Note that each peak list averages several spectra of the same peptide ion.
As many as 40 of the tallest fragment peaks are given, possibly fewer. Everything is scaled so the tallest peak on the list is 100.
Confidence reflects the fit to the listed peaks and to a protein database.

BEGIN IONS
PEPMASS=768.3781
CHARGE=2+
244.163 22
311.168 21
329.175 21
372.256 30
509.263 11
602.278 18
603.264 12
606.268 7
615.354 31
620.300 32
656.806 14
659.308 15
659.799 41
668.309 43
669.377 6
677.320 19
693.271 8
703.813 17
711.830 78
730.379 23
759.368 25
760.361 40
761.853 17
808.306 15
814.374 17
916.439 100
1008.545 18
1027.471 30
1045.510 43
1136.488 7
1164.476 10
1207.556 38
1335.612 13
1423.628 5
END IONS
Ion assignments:
y_2	244.163
y_3	372.256
y_5	615.354
y_6	730.379
y_8	916.439
y_10	1207.556
y_11	1335.612
y_11++	668.309
y_12++	711.830
b_3	329.175
b_5	620.300
b_6	677.320
b_10	1164.476
y_9-NH3	1027.471
y_11-NH3++	659.799
b_3-H2O	311.168
b_5-H2O	602.278
b_5-NH3	603.264
b_6-H2O	659.308
a_10	1136.488
p-H2O++	759.368
Peptide call: ISQYQGEDGWKPK
Estimated probability: 99%
Modified residues: none
Calculated monoisotopic mass: 1534.7416 Da
Intensity explained: 74%
Stretches of unproven order: Y4-Q5, G9-W10, P12-K13

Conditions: Taxon: Zea mays. Which fragmentation method? CID.